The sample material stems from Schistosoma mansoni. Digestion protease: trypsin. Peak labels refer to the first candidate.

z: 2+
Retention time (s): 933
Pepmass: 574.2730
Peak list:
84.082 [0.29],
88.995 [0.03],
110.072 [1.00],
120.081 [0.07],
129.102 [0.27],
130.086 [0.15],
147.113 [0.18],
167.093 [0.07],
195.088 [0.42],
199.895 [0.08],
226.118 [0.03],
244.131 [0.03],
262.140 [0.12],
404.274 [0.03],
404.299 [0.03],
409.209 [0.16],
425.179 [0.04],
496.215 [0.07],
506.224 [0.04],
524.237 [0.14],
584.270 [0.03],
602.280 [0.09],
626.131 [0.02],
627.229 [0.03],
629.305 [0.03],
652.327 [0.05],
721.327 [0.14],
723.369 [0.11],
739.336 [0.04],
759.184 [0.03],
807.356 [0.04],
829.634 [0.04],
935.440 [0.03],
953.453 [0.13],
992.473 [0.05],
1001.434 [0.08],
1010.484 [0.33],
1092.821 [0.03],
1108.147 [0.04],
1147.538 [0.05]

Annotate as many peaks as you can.
84.082	imm K-17
110.072	imm H
120.081	imm F
129.102	y1-18
130.086	y1-17
147.113	y1
167.093	a2
195.088	b2
244.131	y2-18
262.140	y2
409.209	y3
425.179	b4
496.215	b5
506.224	y4-18
524.237	y4
652.327	y5
721.327	b7-18
723.369	y6
739.336	b7
935.440	y8-18
953.453	y8
992.473	y9-18
1001.434	b9
1010.484	y9
1147.538	precursor

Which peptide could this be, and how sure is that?
- HGTEAKDFDK	confident, 99%

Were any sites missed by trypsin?
n = 1; after K6.

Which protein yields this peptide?
Transmembrane protein tmp21-related (A0A3Q0KI75), residues 115 to 124.